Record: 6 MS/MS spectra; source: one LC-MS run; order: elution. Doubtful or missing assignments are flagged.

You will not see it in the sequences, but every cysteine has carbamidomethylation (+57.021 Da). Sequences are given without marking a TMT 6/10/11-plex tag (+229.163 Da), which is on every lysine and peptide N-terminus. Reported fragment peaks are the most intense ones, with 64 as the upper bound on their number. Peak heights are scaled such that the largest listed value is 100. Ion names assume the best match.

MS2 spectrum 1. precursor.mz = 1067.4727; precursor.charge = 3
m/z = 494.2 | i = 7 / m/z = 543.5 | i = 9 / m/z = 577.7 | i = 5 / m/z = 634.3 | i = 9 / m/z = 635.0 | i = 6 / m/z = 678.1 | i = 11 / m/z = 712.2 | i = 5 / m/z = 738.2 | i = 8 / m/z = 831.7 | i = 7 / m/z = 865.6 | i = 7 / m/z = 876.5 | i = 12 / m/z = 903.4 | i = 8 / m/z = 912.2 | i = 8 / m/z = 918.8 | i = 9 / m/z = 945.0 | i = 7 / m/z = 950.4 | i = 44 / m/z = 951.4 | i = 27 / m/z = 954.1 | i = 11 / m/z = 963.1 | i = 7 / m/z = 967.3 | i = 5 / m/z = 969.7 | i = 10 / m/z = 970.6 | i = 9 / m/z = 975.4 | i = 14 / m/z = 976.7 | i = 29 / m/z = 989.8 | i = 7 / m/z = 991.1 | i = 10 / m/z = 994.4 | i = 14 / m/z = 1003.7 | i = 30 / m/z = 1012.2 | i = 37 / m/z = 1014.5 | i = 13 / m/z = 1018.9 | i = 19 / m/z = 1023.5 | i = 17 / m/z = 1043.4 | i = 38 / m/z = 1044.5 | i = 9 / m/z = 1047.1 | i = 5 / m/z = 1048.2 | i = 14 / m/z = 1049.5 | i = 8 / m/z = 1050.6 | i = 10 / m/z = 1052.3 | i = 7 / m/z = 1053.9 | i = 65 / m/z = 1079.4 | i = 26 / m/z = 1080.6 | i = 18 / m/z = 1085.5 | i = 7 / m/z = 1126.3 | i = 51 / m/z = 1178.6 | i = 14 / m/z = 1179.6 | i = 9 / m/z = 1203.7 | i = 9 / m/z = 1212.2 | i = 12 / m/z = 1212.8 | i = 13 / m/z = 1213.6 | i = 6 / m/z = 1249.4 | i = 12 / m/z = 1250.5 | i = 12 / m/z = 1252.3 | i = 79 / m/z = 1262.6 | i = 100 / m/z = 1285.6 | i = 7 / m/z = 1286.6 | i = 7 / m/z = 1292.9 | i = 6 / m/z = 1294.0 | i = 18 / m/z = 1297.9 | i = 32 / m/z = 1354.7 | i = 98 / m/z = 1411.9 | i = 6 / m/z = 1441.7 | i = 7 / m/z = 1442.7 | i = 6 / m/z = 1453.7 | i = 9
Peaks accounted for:
738.2	y6
950.4	y8
1079.4	y9
1178.6	y10
1249.4	y11
831.7	y15²⁺
918.8	y17²⁺
975.4	y18²⁺
1014.5	b6
1085.5	b7
543.5	b7²⁺
876.5	b13²⁺
912.2	b14²⁺
976.7	b15²⁺
1012.2	b16²⁺
1126.3	b18²⁺
1049.5	y19-H2O²⁺
1203.7	y22-H3PO4²⁺
577.7	b8-H3PO4²⁺
634.3	b9-H3PO4²⁺
1354.7	b10-H3PO4
678.1	b10-H3PO4²⁺
1441.7	b11-H3PO4
967.3	b15-H2O²⁺
963.1	b16-H3PO4²⁺
1252.3	b8 or y22²⁺
951.4	y8 M+1
1080.6	y9 M+1
1179.6	y10 M+1
1442.7	b11-H3PO4 M+1
Potential peptides: {"EHNSMWAS(+79.97)LSSPDAEAVEPDFSSIER": "55%", "EHNSMWASLSS(+79.97)PDAEAVEPDFSSIER": "30%", "EHNSMWASLS(+79.97)SPDAEAVEPDFSSIER": "10%"}

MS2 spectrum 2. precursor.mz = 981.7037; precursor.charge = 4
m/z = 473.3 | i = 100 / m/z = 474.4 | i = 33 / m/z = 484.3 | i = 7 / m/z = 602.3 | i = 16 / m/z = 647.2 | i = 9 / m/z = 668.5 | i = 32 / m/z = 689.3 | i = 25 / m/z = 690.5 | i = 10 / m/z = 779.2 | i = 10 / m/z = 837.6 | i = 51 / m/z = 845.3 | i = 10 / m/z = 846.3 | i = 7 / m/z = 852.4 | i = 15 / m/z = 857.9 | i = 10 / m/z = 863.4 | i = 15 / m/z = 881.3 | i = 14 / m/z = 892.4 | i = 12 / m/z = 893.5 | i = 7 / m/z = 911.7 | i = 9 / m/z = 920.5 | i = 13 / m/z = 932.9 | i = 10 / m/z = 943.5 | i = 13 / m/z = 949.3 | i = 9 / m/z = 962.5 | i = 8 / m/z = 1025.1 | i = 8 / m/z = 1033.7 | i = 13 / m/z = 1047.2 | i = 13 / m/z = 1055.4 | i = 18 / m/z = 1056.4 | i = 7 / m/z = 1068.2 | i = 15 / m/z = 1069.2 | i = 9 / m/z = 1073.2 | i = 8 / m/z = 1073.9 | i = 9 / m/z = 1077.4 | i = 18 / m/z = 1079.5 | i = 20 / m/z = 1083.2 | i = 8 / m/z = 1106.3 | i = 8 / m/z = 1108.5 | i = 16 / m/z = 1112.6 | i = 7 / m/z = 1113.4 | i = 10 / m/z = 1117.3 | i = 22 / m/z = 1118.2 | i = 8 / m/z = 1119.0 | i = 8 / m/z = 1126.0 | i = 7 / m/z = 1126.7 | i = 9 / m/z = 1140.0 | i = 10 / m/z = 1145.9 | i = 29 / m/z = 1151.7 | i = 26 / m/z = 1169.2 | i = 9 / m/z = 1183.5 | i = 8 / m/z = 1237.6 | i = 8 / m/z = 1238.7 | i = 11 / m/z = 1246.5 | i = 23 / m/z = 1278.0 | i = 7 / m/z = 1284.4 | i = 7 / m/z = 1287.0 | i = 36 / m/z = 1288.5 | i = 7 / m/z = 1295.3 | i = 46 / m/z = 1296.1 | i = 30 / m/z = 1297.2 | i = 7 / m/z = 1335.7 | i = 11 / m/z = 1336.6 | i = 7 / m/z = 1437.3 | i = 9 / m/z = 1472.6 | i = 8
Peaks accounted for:
473.3	y2
602.3	y3
689.3	y4
852.4	y5
1335.7	y9
668.5	y9²⁺
837.6	y12²⁺
1106.3	y17²⁺
1278.0	y20²⁺
779.2	b5
892.4	b6
1055.4	b7
1295.3	b21²⁺
1472.6	b24²⁺
920.5	b15-H3PO4²⁺
1033.7	b17-H3PO4²⁺
1246.5	b21-H3PO4²⁺
1077.4	y16²⁺ or b18-H3PO4²⁺
1238.7	b20²⁺ or y8
474.4	y2 M+1
690.5	y4 M+1
893.5	b6 M+1
1056.4	b7 M+1
1336.6	y9 M+1
Potential peptides: {"SEGFELYNNSTQNGS(+79.97)PESPQLPWAEYSEPK": "60%", "SEGFELYNNS(+79.97)TQNGSPESPQLPWAEYSEPK": "20%", "SEGFELYNNSTQNGSPES(+79.97)PQLPWAEYSEPK": "15%", "SEGFELYNNST(+79.97)QNGSPESPQLPWAEYSEPK": "5%"}

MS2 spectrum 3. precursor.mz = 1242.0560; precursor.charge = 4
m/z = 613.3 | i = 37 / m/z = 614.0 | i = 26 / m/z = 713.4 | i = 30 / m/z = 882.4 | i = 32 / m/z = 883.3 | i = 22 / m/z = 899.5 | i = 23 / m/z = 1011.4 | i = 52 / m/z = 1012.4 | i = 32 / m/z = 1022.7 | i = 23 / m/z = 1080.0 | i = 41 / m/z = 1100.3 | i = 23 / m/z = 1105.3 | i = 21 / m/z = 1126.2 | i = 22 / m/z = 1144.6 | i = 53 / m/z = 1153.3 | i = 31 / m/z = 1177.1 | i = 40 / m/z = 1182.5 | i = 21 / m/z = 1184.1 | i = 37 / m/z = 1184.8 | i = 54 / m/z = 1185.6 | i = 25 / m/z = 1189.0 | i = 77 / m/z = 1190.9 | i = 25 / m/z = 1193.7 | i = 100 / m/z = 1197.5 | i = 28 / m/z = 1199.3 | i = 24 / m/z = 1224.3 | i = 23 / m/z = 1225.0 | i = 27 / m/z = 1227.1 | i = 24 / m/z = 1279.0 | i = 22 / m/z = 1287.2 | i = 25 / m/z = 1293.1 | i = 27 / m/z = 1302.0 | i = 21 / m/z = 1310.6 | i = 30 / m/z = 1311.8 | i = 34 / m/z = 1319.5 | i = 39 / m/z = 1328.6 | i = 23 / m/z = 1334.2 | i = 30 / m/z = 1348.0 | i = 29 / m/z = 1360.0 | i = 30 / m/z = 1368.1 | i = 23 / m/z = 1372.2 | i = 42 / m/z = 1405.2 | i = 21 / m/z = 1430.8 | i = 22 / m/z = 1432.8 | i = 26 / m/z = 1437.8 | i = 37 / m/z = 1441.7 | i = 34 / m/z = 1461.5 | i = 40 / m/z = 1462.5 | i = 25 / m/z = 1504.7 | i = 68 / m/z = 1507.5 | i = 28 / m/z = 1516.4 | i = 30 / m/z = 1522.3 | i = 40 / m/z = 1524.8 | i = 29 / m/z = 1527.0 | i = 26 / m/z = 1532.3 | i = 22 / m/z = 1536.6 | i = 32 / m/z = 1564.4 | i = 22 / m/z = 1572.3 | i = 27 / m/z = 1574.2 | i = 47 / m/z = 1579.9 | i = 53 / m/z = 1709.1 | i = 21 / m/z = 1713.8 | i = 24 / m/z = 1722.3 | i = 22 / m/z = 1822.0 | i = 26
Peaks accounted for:
713.4	y12²⁺
1524.8	y13
899.5	y16²⁺
1153.3	y20²⁺
1310.6	y23²⁺
1368.1	y24²⁺
882.4	b6
1011.4	b7
1197.5	b8
1822.0	b30-H3PO4²⁺
883.3	b6 M+1
1012.4	b7 M+1
Potential peptides: {"LSNPQIEWQNS(+79.97)TIDS(+79.97)EDGEQFDNMTDGVAEPMHGSLAGVK": "30%", "LSNPQIEWQNST(+79.97)IDS(+79.97)EDGEQFDNMTDGVAEPMHGSLAGVK": "20%", "LSNPQIEWQNS(+79.97)T(+79.97)IDSEDGEQFDNMTDGVAEPMHGSLAGVK": "15%", "LSNPQIEWQNSTIDS(+79.97)EDGEQFDNMT(+79.97)DGVAEPMHGSLAGVK": "5%"}

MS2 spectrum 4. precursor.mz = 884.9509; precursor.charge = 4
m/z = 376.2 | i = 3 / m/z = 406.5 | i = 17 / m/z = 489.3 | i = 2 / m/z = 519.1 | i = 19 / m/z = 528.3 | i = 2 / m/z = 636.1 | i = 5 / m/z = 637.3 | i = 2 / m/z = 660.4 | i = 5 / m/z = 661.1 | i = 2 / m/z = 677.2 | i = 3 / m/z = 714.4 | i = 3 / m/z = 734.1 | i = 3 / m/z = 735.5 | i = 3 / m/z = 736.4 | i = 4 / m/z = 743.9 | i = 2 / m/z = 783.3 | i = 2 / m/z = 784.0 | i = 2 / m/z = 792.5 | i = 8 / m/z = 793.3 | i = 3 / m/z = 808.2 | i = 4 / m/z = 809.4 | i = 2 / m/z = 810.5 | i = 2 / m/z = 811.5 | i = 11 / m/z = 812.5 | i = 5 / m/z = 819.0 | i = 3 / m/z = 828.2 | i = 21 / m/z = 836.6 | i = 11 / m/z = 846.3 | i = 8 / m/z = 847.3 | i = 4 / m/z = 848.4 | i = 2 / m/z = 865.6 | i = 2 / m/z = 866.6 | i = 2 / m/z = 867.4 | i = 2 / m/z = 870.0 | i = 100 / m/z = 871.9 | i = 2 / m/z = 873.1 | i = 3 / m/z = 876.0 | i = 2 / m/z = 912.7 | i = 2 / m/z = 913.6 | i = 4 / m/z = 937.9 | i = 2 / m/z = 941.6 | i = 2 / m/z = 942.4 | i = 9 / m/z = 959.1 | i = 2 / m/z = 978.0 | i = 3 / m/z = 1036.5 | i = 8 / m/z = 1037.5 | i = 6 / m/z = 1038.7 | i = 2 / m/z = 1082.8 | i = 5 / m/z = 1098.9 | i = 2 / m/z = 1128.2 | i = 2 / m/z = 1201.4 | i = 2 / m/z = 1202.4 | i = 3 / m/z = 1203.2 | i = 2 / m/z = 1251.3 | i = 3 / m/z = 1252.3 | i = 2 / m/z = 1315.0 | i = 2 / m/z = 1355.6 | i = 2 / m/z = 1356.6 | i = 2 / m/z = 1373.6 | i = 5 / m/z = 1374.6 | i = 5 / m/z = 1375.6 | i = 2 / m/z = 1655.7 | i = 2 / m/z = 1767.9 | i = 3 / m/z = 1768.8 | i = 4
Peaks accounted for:
376.2	y1
489.3	y2
714.4	y4
811.5	y5
406.5	y5²⁺
1036.5	y7
519.1	y7²⁺
660.4	y10²⁺
942.4	y15²⁺
846.3	b6
1373.6	b11
792.5	b13²⁺
828.2	b14²⁺
1767.9	b15
836.6	y14-H3PO4²⁺
1355.6	b11-H2O
819.0	b14-H2O²⁺
812.5	y5 M+1
847.3	b6 M+1
1037.5	y7 M+1
1356.6	b11-H2O M+1
1374.6	b11 M+1
Potential peptides: {"LSLTSDPEEGDPLALGPES(+79.97)PGEPQPPQLK": "90%"}

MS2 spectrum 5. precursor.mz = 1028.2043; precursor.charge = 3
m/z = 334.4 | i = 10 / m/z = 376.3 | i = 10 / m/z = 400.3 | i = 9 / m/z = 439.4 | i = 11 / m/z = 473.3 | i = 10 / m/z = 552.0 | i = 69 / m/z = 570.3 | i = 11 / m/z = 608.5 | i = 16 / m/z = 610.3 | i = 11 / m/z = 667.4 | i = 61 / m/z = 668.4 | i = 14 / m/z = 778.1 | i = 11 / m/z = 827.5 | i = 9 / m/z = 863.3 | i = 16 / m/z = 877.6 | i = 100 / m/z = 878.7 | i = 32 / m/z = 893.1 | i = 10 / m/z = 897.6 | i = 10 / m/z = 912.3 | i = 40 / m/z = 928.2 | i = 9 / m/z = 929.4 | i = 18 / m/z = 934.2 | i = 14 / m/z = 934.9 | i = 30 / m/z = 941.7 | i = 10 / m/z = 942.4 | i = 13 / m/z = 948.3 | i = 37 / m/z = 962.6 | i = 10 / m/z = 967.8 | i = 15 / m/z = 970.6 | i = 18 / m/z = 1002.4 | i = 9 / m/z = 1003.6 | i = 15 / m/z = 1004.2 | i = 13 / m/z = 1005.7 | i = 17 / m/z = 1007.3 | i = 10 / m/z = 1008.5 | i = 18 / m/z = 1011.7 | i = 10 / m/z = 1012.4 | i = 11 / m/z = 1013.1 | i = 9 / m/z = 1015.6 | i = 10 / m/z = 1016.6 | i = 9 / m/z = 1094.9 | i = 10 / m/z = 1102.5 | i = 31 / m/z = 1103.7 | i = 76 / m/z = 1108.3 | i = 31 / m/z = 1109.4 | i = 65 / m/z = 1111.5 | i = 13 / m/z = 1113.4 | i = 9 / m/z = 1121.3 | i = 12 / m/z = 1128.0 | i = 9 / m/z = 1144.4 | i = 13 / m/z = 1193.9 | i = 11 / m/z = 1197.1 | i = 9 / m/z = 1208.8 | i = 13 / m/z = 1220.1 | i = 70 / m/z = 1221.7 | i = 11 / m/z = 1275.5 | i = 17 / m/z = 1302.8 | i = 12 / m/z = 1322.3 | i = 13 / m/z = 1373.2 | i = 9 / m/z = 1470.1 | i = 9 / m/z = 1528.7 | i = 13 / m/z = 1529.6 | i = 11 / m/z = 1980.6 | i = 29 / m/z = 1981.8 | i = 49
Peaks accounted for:
376.3	y1
473.3	y2
570.3	y3
667.4	y4
334.4	y4²⁺
877.6	y6
439.4	y6²⁺
948.3	y7
1005.7	y8
1102.5	y9
552.0	y9²⁺
608.5	y10²⁺
778.1	y13²⁺
1111.5	y19²⁺
400.3	b2
610.3	b4
1528.7	b12
934.9	b15²⁺
1103.7	b19²⁺
1208.8	b21²⁺
668.4	y4 M+1
878.7	y6 M+1
1529.6	b12 M+1
Potential peptides: {"GIPLAT(+79.97)GDTS(+79.97)PEPELLPGAPLPPPK": "60%", "GIPLATGDT(+79.97)S(+79.97)PEPELLPGAPLPPPK": "30%", "GIPLAT(+79.97)GDT(+79.97)SPEPELLPGAPLPPPK": "5%"}

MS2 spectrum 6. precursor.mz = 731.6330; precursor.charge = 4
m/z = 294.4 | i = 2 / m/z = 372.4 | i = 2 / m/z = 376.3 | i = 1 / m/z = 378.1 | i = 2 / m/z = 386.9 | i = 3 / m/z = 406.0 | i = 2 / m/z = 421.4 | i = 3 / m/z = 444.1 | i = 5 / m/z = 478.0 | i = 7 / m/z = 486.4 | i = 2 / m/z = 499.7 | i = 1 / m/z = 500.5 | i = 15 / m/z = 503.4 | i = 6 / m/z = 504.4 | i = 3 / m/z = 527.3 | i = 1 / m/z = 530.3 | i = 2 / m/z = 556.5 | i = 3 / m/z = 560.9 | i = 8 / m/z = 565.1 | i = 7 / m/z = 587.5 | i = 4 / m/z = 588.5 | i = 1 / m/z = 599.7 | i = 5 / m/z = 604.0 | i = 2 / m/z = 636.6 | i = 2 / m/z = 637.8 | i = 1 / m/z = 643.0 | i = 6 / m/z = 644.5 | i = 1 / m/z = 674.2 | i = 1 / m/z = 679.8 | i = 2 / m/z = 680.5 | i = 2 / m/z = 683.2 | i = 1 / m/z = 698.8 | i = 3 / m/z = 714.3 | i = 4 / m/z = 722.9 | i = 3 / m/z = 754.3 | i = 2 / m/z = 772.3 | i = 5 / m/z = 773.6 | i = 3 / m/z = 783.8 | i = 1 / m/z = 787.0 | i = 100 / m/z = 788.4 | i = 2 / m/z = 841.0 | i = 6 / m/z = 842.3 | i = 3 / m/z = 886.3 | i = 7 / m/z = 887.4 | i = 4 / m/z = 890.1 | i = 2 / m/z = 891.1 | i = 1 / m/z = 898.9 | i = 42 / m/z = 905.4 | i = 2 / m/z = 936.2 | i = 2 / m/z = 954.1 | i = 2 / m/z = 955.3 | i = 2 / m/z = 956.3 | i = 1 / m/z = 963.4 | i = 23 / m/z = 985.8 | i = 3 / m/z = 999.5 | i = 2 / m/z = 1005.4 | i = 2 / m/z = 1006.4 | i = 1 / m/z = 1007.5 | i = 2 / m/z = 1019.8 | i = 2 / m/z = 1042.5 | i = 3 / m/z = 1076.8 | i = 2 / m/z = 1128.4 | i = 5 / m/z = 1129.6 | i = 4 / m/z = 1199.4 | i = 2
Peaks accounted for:
679.8	y10²⁺
898.9	y14²⁺
963.4	y15²⁺
772.3	b5
886.3	b6
999.5	b7
500.5	b7²⁺
1128.4	b8
887.4	b6 M+1
Potential peptides: {"GENLENIEPLQVSFAVLSS(+79.97)PNK": "85%", "GENLENIEPLQVSFAVLS(+79.97)SPNK": "10%"}

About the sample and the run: The sample material stems from Homo sapiens. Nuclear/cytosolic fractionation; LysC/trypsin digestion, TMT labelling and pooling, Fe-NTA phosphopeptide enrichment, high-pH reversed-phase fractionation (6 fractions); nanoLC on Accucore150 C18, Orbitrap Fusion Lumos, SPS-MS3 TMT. The sample: strain: HEK293T; material: cells; extract: phosphopeptide enrichment (Fe-NTA); fraction: 6. Digestion was done with trypsin. The fragmentation method was CID, and the measurements were made on Orbitrap Fusion Lumos. Fragment m/z values are accurate only to about 0.5.